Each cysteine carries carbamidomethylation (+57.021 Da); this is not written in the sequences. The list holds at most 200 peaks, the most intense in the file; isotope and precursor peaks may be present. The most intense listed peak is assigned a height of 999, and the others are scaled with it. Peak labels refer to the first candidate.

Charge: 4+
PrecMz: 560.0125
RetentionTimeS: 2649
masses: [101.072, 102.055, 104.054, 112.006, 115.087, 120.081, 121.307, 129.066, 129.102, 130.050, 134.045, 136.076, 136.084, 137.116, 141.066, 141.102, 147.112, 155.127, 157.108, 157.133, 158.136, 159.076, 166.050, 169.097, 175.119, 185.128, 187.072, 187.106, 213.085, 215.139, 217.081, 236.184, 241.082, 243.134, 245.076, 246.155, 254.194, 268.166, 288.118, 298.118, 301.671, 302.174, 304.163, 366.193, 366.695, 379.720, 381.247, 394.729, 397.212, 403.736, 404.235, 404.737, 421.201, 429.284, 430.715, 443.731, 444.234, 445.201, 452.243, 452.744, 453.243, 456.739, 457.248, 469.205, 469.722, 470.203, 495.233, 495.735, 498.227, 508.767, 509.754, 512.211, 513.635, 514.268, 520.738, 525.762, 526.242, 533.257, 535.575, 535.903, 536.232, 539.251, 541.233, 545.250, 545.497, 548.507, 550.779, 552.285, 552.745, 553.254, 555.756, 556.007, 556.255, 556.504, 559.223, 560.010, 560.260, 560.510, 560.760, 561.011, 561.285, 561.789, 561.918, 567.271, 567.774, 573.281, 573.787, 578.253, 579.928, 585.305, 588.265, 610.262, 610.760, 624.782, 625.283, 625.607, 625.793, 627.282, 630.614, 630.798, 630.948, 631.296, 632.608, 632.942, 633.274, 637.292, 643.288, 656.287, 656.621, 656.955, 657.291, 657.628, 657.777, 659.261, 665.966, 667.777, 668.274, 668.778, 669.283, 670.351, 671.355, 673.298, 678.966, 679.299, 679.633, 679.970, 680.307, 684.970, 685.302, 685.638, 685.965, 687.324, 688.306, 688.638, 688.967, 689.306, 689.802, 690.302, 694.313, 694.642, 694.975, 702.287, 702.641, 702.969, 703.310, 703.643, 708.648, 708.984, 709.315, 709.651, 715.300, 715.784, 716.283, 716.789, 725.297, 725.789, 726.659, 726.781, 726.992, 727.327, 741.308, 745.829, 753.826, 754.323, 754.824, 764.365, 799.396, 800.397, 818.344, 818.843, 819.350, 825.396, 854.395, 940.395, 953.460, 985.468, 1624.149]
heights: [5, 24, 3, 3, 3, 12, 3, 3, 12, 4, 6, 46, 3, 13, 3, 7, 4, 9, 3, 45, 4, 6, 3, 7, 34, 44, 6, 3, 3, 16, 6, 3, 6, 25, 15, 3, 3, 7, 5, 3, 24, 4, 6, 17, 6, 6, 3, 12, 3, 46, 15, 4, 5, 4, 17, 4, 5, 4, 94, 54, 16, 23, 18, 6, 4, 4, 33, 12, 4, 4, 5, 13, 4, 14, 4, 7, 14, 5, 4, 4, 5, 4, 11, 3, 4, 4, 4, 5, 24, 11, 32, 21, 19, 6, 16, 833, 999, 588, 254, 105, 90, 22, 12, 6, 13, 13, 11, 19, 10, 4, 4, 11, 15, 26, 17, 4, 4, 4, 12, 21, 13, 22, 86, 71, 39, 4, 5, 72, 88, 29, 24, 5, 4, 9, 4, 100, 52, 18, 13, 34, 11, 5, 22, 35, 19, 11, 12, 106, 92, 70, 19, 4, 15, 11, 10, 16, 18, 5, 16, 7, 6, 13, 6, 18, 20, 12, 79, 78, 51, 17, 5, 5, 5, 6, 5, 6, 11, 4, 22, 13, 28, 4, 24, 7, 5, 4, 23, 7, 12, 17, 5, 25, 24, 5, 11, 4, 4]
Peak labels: 560.260 [parent^4 13C] | 560.010 [parent^4] | 560.510 [parent^4 13C2] | 560.760 [parent^4 13C3] | 667.777 [y11^2] | 452.243 [b7^2] | 452.744 [b7^2 13C] | 668.274 [y11^2 13C] | 136.076 [immonium Y] | 175.119 [y1] | 495.233 [y8^2] | 555.756 [parent-NH3^4] | 624.782 [b10^2] | 552.745 [y9^2] | 753.826 [b12^2] | 301.671 [y5^2] | 102.055 [immonium E] | 556.007 [parent-NH3^4 13C] | 556.255 [parent-NH3^4 13C2] | 668.778 [y11^2 13C2] | 689.802 [b11^2 13C] | 430.715 [y7^2] | 366.193 [y6^2] | 625.283 [b10^2 13C] | 818.843 [b13^2 13C] | 453.243 [b7^2 13C2] | 689.306 [b11^2] | 694.313 [y17^3] | 610.760 [y10^2 13C] | 688.306 [b17^3] | 514.268 [y4-NH3] | 669.283 [y11^2 13C3] | 495.735 [y8^2 13C] | 818.344 [b13^2] | 394.729 [b6^2] | 610.262 [y10^2] | 688.638 [b17^3 13C] | 688.967 [b17^3 13C2] | 659.261 [y11-NH3^2] | 754.323 [b12^2 13C] | 694.642 [y17^3 13C] | 556.504 [parent-NH3^4 13C3] | 694.975 [y17^3 13C2] | 567.271 [b9^2] | 304.163 [y2] | 366.695 [y6^2 13C] | 716.789 [y12-H2O^2 13C] | 940.395 [y15-NH3^2] | 716.283 [y12-H2O^2] | 690.302 [b11^2 13C2] | 819.350 [b13^2 13C2] | 101.072 [immonium Q] | 754.824 [b12^2 13C2] | 509.754 [b8^2] | 725.297 [y12^2] | 585.305 [y5-NH3] | 302.174 [y5^2 13C] | 443.731 [b7-NH3^2] | 535.903 [y13^3] | 157.108 [y1-H2O]
Best candidate: RIAYQRN(deam)DDDEEEAARER
Chance of being right: 99%
Modifications: deamidation on N7; Calculated monoisotopic mass: 2236.0105 Da; Error: +4.7 ppm; Matched intensity: 61%; Protein match: Caldesmon (CALD1, Q05682); Organism: Homo sapiens; Residues the ladder does not order: I2-Q5, A14-R16

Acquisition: The sample comes from Homo sapiens. Recorded for this sample: material: prostate tissue, FFPE radical prostatectomy; extract: whole cell protein extract, FASP digest; method: super-SILAC spike-in, SAX fractionation, Q Exactive. How were the ions fragmented? By HCD.